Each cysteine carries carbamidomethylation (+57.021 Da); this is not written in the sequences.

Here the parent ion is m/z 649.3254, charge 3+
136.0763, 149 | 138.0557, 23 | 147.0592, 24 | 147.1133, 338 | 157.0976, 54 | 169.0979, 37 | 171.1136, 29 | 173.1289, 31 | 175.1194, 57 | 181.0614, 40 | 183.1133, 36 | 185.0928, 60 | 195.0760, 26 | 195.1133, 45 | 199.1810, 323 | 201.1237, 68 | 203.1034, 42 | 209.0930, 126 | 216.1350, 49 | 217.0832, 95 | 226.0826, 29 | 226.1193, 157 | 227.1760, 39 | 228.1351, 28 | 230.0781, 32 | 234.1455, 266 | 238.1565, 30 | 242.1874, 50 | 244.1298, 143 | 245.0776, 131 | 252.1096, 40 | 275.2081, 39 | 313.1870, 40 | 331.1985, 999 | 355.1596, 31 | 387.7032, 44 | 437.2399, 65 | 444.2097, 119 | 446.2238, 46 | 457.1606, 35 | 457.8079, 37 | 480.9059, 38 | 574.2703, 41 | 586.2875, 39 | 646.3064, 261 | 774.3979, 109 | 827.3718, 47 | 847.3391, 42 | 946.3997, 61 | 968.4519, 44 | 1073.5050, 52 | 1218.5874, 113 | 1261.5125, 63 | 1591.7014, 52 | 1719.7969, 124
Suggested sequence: ILKDEETEDVKAEDPSK (firm, 99%)
Mods: none | Formula: C82H136N20O34 | Calculated monoisotopic mass: 1944.9528 Da | Species: Plasmodium falciparum | Precursor neutral mass: 1944.954 Da
Matched peaks: y1 (147.1133); y3-H2O²⁺ (157.0976); int(PS) (185.0928); a2 (199.1810); y2-H2O (216.1350); int(DE-CO) (217.0832); b2 (227.1760); y2 (234.1455); int(LK) (242.1874); int(KD) (244.1298); int(DE) (245.0776); y3-H2O (313.1870); y3 (331.1985); y7²⁺ (387.7032); y8²⁺ (437.2399); int(KAED) (444.2097); y4 (446.2238); y6 (646.3064); y7 (774.3979); b9 (1073.5050); y11 (1218.5874); y14 (1591.7014); y15 (1719.7969)

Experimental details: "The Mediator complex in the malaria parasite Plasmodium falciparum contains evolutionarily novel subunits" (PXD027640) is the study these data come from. Sampled organism(s): Plasmodium falciparum 3D7. The sample: strain: 3D7; genotype: PfMed31 HA-tagged; treatment: bait: PfMed31-HA. Proteins were digested with trypsin. The measurements were made on Q Exactive.